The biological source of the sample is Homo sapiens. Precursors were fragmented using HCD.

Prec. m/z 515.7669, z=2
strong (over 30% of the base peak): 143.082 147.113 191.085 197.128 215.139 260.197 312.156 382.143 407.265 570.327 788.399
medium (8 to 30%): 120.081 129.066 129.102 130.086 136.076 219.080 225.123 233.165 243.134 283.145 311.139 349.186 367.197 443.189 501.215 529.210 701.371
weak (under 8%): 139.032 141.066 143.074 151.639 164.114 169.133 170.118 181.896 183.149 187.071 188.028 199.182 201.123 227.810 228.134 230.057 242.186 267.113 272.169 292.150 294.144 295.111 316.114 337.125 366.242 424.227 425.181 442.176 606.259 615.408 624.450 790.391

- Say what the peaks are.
  * 147.11 = y(1) +K
* 260.20 = y(2) +I
* 407.27 = y(3) +F
* 570.33 = y(4) +Y
* 701.37 = y(5) +M
* 788.40 = y(6) +S
* 243.13 = b(2) +EI
* 129.10 = y(1)-H2O
* 130.09 = y(1)-NH3
* 242.19 = y(2)-H2O
* 225.12 = b(2)-H2O
* 312.16 = b(3)-H2O
* 606.26 = b(5)-H2O
* 215.14 = a(2)
* 191.09 = SM-CO internal
* 201.12 = IS internal
* 219.08 = SM internal
* 283.15 = YF-CO internal
* 295.11 = MY internal
* 311.14 = YF internal
* 382.14 = SMY internal
* 442.18 = MYF internal
* 529.21 = SMYF internal
* 120.08 = immonium F
* 136.08 = immonium Y

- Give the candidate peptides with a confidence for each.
  EISMYFIK
Estimated probability: 99%